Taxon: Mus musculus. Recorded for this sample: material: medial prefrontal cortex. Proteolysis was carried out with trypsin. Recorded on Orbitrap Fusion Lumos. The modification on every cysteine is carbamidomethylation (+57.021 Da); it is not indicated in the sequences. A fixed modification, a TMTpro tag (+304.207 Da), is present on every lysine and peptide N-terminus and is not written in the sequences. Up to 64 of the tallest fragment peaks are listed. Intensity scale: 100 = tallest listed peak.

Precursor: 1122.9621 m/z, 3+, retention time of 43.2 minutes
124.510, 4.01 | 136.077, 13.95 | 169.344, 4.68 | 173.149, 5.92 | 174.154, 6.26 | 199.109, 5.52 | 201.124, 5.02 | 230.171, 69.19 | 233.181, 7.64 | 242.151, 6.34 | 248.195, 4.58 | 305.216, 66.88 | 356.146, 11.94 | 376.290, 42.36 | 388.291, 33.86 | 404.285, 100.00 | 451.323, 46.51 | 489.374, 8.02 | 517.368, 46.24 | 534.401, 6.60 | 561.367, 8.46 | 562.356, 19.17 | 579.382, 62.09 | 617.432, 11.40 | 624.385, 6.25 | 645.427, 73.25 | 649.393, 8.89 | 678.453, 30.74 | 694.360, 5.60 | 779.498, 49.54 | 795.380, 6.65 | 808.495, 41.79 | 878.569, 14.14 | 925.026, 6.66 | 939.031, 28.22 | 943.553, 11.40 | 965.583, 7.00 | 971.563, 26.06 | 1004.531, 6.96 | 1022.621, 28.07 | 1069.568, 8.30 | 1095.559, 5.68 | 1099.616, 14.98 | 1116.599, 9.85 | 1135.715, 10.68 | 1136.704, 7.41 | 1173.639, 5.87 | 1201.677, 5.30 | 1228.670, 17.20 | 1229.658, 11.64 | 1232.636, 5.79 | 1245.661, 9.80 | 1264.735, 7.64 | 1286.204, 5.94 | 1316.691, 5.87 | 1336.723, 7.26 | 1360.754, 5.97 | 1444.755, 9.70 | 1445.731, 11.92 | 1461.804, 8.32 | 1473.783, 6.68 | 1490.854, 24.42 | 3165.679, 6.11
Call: VLQYYQESEKPEELGSVTVQK (confidence 99%)
Mods: only the fixed ones | Elemental formula: C133[13C]21H247N29[15N]6O47 | Calculated mass: 3365.8540 Da | Bond coverage: 18 of 20 | Taxon: Mus musculus | Neutral mass: 3365.864 Da | Stretches of unproven order: S8-E9, P11-E12
Fragment matches:
ion	m/z
b1	404.285
b3	645.427
whole tag	305.216
y2	579.382
y4	779.498
y1	451.323
b2	517.368
a1	376.290
b4	808.495
y3	678.453
b10^2	939.031
y7	1022.621
b5	971.563
y11	1490.854
y2-NH3	562.356
b7	1228.670
b6	1099.616
y5	878.569
Y immonium	136.077
int. PEE	356.146
a3	617.432
y8	1135.715
b13^2	1116.599
b9	1444.755
int. SEK	649.393
a2	489.374
y9	1264.735
b18-NH3^2	1336.723
y6	965.583
y20-NH3^2	1473.783
int. LQ	242.151
b17-NH3^2	1286.204
int. VT	201.124